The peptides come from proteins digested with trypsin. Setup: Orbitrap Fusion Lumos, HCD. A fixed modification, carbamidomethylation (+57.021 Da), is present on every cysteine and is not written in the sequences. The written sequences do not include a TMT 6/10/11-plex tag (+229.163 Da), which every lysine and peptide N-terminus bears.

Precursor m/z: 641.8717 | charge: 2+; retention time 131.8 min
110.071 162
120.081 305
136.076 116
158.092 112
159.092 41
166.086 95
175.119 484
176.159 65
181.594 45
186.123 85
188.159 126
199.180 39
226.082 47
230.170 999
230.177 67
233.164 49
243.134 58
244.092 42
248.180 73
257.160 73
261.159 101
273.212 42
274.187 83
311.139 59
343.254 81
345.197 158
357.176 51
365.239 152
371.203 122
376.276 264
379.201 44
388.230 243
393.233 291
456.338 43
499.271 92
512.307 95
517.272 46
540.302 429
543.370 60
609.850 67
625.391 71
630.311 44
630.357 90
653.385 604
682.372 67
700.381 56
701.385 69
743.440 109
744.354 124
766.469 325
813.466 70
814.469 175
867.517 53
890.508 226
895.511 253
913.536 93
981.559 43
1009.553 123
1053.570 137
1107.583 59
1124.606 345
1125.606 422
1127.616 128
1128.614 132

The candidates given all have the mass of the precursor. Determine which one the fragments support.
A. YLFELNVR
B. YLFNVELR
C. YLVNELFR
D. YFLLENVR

Answer: D
Number of matched b and y ions: 9 for A, 5 for B, 3 for C and 13 for D.

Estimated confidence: 99%
Assignments: y1 = 175.119 | y2 = 274.187 | y3 = 388.230 | y4 = 517.272 | y5 = 630.357 | y6 = 743.440 | y7 = 890.508 | b1 = 393.233 | b2 = 540.302 | b3 = 653.385 | b4 = 766.469 | b5 = 895.511 | b6 = 1009.553 | y1-17 = 158.092 | y2-17 = 257.160 | y3-17 = 371.203 | a1 = 365.239 | a2 = 512.307 | a3 = 625.391 | a5 = 867.517 | a6 = 981.559 | int EN-18 = 226.082 | int FL-28 = 233.164 | int LE = 243.134 | int EN = 244.092 | int FL = 261.159 | int LEN = 357.176 | imm F = 120.081 | imm Y = 136.076 | intact tag = 230.170